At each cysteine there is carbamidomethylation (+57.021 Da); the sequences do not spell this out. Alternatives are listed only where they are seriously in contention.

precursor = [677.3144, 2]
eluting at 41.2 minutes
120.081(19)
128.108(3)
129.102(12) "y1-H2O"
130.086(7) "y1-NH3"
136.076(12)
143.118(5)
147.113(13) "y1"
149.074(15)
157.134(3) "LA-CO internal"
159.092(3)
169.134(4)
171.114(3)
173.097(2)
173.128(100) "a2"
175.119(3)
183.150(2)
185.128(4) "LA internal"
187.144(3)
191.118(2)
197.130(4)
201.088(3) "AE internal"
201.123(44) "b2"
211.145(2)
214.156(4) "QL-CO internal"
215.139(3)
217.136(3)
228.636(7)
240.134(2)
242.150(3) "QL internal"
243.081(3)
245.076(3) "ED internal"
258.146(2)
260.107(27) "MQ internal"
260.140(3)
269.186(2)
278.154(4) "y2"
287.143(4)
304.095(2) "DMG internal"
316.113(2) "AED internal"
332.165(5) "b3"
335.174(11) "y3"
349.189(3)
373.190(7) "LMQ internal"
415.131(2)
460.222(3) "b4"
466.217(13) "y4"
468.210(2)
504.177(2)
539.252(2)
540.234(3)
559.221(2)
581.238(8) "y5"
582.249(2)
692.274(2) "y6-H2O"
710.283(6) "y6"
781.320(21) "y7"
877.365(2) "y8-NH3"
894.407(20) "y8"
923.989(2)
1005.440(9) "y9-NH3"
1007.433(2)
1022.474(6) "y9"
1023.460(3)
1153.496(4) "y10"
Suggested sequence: SLMQLAEDMGMK
Reliability: 0.99
Monoisotopic mass: 1352.6138 Da; Precursor error: +0.3 ppm; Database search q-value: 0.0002; Neutral mass: 1352.614 Da; Order not fixed by the main ion series: S1-L2

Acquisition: Protease used: trypsin. Instrument: Q Exactive HF; fragmentation: HCD.